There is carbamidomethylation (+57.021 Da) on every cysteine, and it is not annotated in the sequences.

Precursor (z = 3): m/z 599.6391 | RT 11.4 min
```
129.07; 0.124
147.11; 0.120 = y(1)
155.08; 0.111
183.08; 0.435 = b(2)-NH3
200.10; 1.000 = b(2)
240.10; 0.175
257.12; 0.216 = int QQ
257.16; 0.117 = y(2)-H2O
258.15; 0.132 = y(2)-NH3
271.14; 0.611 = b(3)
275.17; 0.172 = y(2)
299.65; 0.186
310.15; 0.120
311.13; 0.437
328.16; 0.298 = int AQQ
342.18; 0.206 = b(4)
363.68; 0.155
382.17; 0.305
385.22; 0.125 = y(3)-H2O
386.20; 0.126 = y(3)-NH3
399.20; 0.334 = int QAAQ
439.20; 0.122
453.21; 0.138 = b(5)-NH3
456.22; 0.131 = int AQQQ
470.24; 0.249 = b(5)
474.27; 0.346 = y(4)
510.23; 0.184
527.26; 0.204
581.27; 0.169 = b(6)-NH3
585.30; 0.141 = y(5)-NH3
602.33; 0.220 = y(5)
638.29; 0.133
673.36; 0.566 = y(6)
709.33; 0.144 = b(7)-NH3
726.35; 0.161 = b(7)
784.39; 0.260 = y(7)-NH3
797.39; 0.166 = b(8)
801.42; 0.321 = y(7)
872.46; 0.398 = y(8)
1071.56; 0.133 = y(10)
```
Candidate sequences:
- AQAAQQQAQAQAQAQQK (99%)
PTMs: none
Calculated mass: 1795.8925 Da
Explained intensity: 77%
Bonds covered: 13 of 16
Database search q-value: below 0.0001
Observed mass: 1795.895 Da
Order not fixed by the main ion series: A1-Q2, A14-Q15

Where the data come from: Peptides were generated by digestion with trypsin. Ion dissociation was performed by HCD.